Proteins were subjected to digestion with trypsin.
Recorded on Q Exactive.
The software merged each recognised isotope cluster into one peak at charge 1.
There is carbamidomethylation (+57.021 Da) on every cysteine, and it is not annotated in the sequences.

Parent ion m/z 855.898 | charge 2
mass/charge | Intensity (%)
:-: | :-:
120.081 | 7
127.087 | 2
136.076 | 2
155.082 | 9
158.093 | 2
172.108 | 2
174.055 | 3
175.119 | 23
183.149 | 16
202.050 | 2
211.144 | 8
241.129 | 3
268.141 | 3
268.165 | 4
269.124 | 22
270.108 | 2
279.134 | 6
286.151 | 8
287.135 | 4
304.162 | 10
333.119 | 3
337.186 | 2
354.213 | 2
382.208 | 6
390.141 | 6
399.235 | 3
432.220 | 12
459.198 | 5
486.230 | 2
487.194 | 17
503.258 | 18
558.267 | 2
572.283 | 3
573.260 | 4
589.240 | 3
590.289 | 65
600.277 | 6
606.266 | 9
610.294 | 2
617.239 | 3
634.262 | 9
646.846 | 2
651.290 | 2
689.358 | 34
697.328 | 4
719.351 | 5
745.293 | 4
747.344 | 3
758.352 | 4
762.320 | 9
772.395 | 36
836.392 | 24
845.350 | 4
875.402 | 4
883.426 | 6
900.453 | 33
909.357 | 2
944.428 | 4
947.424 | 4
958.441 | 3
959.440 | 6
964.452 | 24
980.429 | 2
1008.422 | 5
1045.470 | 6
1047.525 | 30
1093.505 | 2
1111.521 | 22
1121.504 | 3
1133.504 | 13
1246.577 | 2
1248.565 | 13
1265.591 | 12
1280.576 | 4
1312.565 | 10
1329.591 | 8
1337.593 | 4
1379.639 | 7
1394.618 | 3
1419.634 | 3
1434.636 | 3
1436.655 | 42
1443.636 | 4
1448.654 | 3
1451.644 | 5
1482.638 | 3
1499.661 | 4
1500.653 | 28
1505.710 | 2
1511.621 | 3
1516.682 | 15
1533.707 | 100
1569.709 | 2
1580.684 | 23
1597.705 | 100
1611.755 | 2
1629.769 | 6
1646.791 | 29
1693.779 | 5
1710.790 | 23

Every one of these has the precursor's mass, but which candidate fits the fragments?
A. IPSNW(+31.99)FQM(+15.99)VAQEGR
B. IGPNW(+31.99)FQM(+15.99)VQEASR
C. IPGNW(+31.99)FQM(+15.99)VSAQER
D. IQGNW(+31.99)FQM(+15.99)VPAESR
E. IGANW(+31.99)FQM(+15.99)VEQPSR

It's C: IPGNW(+31.99)FQM(+15.99)VSAQER. Tally of matched b and y ions: 4 for A, 15 for B, 20 for C, 2 for D and 2 for E.

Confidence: probable, 90%
Interpreted peaks:
mz,ion
175.119,y1
304.162,y2
432.220,y3
503.258,y4
590.289,y5
689.358,y6
836.392,y7
964.452,y8
1111.521,y9
1329.591,y10
1443.636,y11
1500.653,y12
1597.705,y13
211.144,b2
268.165,b3
382.208,b4
600.277,b5
747.344,b6
875.402,b7
1121.504,b9
158.093,y1-NH3
286.151,y2-H2O
287.135,y2-NH3
486.230,y4-NH3
572.283,y5-H2O
573.260,y5-NH3
772.395,y7-CH4SO
900.453,y8-CH4SO
947.424,y8-NH3
1047.525,y9-CH4SO
1093.505,y9-H2O
1265.591,y10-CH4SO
1312.565,y10-NH3
1379.639,y11-CH4SO
1436.655,y12-CH4SO
1482.638,y12-H2O
1533.707,y13-CH4SO
1580.684,y13-NH3
958.441,b8-CH4SO
183.149,a2
354.213,a4
719.351,a6
1710.790,p
127.087,int. PG-CO
155.082,int. PG
269.124,int. PGN
333.119,int. NW(+31.99)
390.141,int. GNW(+31.99)
487.194,int. PGNW(+31.99)
634.262,int. PGNW(+31.99)F
762.320,int. PGNW(+31.99)FQ
120.081,immonium F